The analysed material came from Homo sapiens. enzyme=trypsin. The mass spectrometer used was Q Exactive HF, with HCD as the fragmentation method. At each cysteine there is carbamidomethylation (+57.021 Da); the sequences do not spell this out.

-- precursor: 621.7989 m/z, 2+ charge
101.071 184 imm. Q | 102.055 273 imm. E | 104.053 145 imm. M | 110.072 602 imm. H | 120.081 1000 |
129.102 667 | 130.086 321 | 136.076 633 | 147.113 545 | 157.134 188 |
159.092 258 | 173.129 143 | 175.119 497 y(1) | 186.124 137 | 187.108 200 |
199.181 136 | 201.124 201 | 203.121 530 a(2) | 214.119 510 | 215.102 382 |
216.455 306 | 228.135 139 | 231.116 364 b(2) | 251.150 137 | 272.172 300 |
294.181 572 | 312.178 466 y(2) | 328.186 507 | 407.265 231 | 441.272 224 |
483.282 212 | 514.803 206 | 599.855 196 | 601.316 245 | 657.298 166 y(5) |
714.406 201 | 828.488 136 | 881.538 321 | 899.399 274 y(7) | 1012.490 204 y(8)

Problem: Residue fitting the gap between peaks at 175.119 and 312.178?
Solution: A difference of 137.059 is observed; it matches histidine (H), residue mass 137.059.

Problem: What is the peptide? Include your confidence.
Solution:
1. MVLNQTEDHR: 0.99

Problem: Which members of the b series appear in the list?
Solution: b2.

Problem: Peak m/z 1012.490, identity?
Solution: You are looking at y(8) at m/z 1012.490, which corresponds to the last 8 residues (LNQTEDHR), charge 1+.